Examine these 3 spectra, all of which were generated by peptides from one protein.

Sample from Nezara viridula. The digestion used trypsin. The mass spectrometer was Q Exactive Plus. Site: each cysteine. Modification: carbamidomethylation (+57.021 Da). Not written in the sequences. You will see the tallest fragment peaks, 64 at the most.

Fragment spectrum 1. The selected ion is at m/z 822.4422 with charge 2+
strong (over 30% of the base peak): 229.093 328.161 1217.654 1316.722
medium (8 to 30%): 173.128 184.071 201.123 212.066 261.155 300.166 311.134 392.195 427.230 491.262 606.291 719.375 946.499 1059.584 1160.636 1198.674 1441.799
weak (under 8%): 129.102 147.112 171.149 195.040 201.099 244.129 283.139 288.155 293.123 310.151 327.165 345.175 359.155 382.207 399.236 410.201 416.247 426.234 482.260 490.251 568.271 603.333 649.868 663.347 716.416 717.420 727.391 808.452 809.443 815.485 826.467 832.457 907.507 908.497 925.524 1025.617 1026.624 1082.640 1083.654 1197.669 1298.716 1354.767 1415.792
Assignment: NNVVGTLNLLDVMNK (99%)
Interpreted peaks: 129.102 [y1-18], 147.112 [y1], 201.099 [a2], 212.066 [b2-17], 229.093 [b2], 244.129 [y2-17], 261.155 [y2], 300.166 [a3], 310.151 [b3-18], 311.134 [b3-17], 328.161 [b3], 392.195 [y3], 399.236 [a4], 410.201 [b4-17], 427.230 [b4], 491.262 [y4], 568.271 [b6-17], 606.291 [y5], 719.375 [y6], 832.457 [y7], 946.499 [y8], 1059.584 [y9], 1160.636 [y10], 1217.654 [y11], 1298.716 [y12-18], 1316.722 [y12], 1415.792 [y13]

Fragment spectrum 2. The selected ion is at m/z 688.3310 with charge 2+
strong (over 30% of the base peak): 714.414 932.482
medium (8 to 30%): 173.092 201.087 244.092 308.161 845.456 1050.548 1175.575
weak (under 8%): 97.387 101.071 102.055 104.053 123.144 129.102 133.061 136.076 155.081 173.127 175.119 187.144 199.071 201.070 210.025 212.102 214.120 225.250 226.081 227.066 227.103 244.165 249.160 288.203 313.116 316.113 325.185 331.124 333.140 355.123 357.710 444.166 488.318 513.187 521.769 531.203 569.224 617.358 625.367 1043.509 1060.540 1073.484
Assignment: AEDQSMPESLLR (99%)
Interpreted peaks: 101.071 [immonium Q], 102.055 [immonium E], 104.053 [immonium M], 173.092 [a2], 175.119 [y1], 201.087 [b2], 227.103 [PE internal], 244.092 [DQ internal], 288.203 [y2], 313.116 [DQS-18 internal], 316.113 [b3], 331.124 [DQS internal], 357.710 [y6^2], 444.166 [b4], 488.318 [y4], 513.187 [b5-18], 521.769 [y9-18^2], 531.203 [b5], 617.358 [y5], 714.414 [y6], 845.456 [y7], 932.482 [y8], 1043.509 [y9-17], 1060.540 [y9], 1175.575 [y10]

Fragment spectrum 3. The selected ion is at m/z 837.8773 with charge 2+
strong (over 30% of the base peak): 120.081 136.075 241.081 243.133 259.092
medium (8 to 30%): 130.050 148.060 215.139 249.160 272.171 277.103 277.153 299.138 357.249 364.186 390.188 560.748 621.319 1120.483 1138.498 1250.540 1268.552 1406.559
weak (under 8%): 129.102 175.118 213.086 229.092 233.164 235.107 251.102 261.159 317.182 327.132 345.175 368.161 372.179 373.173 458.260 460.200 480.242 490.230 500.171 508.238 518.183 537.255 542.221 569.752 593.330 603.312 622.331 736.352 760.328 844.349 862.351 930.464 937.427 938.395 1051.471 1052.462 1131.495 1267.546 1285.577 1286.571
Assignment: IYSSGIDSNNSFLEE (99%)
Interpreted peaks: 120.081 [immonium F], 130.050 [y1-18], 136.075 [immonium Y], 148.060 [y1], 215.139 [LE-28 internal], 229.092 [NN internal], 233.164 [FL-28 internal], 235.107 [SF internal], 243.133 [LE internal], 249.160 [a2], 251.102 [YS internal], 259.092 [y2-18], 261.159 [FL internal], 277.103 [y2], 277.153 [b2], 345.175 [SSGI internal], 364.186 [b3], 372.179 [y3-18], 373.173 [SGID internal], 390.188 [y3], 480.242 [a5], 490.230 [b5-18], 508.238 [b5], 537.255 [y4], 593.330 [a6], 603.312 [b6-18], 621.319 [b6], 736.352 [b7], 937.427 [b9], 1051.471 [b10], 1120.483 [b11-18], 1138.498 [b11], 1267.546 [b12-18], 1268.552 [b12-17], 1285.577 [b12]

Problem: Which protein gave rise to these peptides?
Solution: UDP-glucose 4-epimerase (NEZAVI_LOCUS3989, A0A9P0E6S4).

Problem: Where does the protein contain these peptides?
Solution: AEDQSMPESLLR (44-55), NNVVGTLNLLDVMNK (111-125), IYSSGIDSNNSFLEE (375-389).

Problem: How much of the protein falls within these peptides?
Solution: That is 42 of 389 residues, so 11%.